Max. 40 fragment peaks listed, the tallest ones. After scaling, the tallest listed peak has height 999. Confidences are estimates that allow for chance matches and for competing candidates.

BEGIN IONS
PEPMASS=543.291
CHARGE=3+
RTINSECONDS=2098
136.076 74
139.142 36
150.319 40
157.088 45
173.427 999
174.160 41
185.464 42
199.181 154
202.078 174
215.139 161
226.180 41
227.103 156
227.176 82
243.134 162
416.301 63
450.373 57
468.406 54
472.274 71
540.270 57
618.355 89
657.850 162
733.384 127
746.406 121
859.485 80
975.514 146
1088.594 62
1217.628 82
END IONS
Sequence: LEAPEIELDSDLRK
Certainty: possible, 50%
Next best: IEAPEIELDSDLRK - possible, 50%
Observed mass: 1626.851 Da
Peak labels, assuming the first:
m/z 416.301: y3 +LRK
m/z 618.355: y5 +SD
m/z 733.384: y6 +D
m/z 975.514: y8 +EL
m/z 1088.594: y9 +I
m/z 1217.628: y10 +E
m/z 657.850: y11²⁺ +P
m/z 243.134: b2 +LE
m/z 540.270: b5 +APE
m/z 215.139: a2

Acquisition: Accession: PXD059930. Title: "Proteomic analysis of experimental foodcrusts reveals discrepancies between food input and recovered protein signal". Digested with trypsin. The mass spectrometer used was Orbitrap Fusion, with HCD as the fragmentation method.